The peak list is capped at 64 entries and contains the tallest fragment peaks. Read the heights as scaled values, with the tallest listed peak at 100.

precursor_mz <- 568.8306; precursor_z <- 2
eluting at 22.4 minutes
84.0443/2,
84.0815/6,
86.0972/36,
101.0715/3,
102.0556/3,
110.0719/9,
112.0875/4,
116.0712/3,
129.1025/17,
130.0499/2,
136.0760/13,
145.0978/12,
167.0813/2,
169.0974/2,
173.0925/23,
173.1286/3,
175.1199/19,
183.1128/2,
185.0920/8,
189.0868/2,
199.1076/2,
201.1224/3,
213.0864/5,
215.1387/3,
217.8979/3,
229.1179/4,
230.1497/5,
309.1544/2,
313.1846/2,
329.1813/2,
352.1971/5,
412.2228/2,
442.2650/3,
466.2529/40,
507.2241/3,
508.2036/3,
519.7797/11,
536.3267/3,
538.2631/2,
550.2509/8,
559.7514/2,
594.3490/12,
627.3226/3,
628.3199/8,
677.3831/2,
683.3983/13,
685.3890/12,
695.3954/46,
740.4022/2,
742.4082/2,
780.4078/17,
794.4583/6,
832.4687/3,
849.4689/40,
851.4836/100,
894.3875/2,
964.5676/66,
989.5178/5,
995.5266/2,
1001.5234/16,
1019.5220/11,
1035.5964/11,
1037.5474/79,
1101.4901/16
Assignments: 175.1199 (y1), 466.2529 (y4), 594.3490 (y5), 695.3954 (y6), 794.4583 (y7), 851.4836 (y8), 964.5676 (y9), 1035.5964 (y10), 173.0925 (b2), 442.2650 (b5), 677.3831 (y6-H2O), 145.0978 (a2), 173.1286 (int. VT-CO), 183.1128 (int. VT-H2O), 201.1224 (int. VT), 230.1497 (int. TK), 84.0815 (Imm-K-NH3), 86.0972 (Imm-L/I), 110.0719 (Imm-H), 112.0875 (Imm-R-NH3)
Top hit: TAIGVTKPGHR
Reliability: high, 99%
Formula: C49H85N17O14 | Theoretical neutral mass: 1135.6462 Da | Mass error: +0.4 ppm | Matched intensity: 54% | Bonds covered: 8 of 10

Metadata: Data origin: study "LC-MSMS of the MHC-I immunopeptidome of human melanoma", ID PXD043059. Taxonomy: Homo sapiens. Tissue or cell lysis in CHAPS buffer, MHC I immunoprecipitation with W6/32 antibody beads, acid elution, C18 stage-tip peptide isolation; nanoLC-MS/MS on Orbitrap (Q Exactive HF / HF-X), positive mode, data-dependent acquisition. Recorded for this sample: extract: MHC class I immunoprecipitated peptides. These are peptides measured without any protease digest.